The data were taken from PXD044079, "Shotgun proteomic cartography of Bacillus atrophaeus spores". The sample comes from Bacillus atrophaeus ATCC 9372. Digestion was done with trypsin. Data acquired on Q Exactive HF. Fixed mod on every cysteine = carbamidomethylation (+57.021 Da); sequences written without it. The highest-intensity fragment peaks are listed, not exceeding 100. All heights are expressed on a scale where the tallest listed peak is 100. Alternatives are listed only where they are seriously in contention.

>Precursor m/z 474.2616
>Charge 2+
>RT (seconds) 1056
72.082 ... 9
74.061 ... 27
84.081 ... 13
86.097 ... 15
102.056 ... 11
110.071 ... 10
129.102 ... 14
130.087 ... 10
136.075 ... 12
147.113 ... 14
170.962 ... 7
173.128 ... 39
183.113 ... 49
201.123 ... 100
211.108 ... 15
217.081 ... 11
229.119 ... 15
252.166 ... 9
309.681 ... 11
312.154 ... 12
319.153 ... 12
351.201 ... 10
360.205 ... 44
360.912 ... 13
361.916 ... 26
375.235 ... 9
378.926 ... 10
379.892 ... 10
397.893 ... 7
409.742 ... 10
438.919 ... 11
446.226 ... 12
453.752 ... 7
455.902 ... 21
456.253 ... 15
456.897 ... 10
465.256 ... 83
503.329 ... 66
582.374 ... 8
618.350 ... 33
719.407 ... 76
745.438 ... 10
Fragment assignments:
ion	m/z
imm V	72.082
imm T	74.061
imm K-NH3	84.081
imm L/I	86.097
a1	102.056
y1-H2O	129.102
y1-NH3	130.087
y1	147.113
a2	201.123
b2-H2O	211.108
TD internal	217.081
b2	229.119
y4^2	252.166
y5^2	309.681
b3-H2O	312.154
y6-H2O^2	351.201
y6^2	360.205
y7^2	409.742
p-H2O^2	465.256
y4	503.329
y5	618.350
y6	719.407
Ranking: {"EVTDSRLK": "firm"}
Modified residues: none; Molecular formula: C39H70N12O15; Precursor error: +0.3 ppm; Backbone bonds with an ion: 5 of 7; Protein match: Spore coat protein F (BATR1942_18365, A0ABN3ZF13); Protein's organism: Bacillus atrophaeus; Neutral mass: 946.509 Da; Stretches of unproven order: S5-L7